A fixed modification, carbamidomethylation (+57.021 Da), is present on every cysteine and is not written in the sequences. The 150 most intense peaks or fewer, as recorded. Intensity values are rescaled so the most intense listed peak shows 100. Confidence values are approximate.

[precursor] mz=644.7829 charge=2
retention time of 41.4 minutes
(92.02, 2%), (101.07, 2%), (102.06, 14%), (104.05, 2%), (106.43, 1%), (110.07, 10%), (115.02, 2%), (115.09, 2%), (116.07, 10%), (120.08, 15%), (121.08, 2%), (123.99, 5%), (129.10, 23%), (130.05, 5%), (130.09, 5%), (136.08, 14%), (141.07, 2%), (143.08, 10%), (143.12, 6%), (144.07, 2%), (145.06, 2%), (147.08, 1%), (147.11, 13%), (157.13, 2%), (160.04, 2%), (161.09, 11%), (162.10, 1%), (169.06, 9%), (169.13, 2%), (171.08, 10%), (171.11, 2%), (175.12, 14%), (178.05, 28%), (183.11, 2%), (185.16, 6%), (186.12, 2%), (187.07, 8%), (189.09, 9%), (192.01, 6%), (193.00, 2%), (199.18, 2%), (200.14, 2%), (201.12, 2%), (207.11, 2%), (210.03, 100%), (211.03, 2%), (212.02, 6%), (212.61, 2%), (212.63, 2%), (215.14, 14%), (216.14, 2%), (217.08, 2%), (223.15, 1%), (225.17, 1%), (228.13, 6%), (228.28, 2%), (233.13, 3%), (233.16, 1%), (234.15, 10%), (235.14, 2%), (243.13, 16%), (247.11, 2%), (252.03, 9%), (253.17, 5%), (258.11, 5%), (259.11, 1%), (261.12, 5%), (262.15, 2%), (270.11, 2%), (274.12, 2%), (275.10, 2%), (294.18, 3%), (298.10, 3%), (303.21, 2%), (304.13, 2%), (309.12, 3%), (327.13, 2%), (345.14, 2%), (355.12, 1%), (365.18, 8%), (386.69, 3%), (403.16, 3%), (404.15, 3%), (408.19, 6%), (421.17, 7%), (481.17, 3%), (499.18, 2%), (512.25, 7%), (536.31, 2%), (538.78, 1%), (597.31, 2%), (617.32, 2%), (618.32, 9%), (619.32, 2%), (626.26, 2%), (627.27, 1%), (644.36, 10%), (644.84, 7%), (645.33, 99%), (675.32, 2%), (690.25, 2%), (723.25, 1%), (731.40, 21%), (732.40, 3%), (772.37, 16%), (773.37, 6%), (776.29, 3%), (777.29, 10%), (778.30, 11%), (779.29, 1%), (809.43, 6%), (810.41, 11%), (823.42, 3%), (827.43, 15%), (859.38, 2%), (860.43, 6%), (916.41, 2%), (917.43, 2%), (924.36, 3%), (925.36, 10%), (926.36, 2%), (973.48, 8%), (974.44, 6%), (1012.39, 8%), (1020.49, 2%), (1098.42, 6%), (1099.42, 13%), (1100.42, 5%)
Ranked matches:
1. EGEGGSPYFMSK	99%
Mods: none; Chemical formula: C56H81N13O20S; Error: +5.5 ppm; Bonds covered: 8 of 11; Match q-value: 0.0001; Neutral mass: 1287.551 Da; Order taken from the database: E1-G2, E3-G4, G5-S6
Ion assignments: y1-H2O 129.10; y6 772.37; imm F 120.08; a1 102.06; imm Y 136.08; y1 147.11; y2 234.15; b8 777.29; b2-H2O 169.06; b2 187.07; y3 365.18; y4 512.25; internal-PYF 408.19; y6 iso1 773.37; y1-NH3 130.09; b9 924.36; y6++ 386.69; b3-H2O 298.10; internal-PYFMS 626.26; y8 916.41; imm F iso1 121.08; imm M 104.05; y5 675.32; y2-H2O 216.14; b6-H2O 499.18; b4-H2O 355.12

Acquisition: Cleavage enzyme: trypsin. The spectra were recorded on Q Exactive HF.